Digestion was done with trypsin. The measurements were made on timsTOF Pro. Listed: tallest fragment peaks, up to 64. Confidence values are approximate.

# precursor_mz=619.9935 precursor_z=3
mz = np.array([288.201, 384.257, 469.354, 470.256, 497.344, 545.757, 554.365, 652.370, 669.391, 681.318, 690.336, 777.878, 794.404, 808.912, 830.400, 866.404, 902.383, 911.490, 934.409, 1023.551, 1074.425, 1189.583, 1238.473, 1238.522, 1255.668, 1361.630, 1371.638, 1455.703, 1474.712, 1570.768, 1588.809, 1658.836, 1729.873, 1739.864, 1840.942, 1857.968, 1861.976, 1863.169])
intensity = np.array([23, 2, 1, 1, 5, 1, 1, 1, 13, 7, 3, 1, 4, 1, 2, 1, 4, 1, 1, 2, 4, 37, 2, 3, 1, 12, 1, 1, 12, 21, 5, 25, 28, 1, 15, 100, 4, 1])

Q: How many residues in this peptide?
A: A total of 17 residues.

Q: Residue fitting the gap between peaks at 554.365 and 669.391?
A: Spacing 115.026 -> aspartate (D), residue mass 115.027.

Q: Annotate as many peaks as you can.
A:
y2+ +IR: 288.201
y6+: 690.336
y8+ +DE: 934.409
y9++ +R: 545.757
y10+ +V: 1189.583
y12+ +GD: 1361.630
y12++: 681.318
y13+ +L: 1474.712
y14++ +L: 794.404
y15+ +A: 1658.836
y16+ +A: 1729.873
b4+: 384.257
b5+ +L: 497.344
b6+ +G: 554.365
b7+ +D: 669.391
b12+: 1255.668
b15+ +AED: 1570.768
b7-NH3+: 652.370
prec+: 1857.968

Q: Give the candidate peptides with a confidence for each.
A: KAALLGDVRDESAEDIR
Chance of being right: 99%
Not ruled out: n/a

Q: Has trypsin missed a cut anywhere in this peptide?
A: 2 altogether: after K1 and R9.

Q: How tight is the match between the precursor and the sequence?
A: The m/z calculates to 619.9937, so the error is -0.3 ppm.